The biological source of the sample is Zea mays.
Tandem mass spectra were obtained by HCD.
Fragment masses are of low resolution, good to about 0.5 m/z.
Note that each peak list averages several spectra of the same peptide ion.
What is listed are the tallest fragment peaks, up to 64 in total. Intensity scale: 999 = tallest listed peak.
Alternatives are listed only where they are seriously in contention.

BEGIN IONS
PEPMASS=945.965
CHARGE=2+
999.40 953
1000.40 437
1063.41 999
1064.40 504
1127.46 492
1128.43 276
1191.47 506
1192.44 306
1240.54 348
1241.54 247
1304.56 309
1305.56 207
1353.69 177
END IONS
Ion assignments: 1063.41 = y9, 1064.40 = y9 iso1, 1191.47 = y10, 1192.44 = y10 iso1, 1304.56 = y11, 1305.56 = y11 iso1
Proposed peptide: M(ox)VVQLIQPVAC(cam)EQGM(ox)R, probability 60%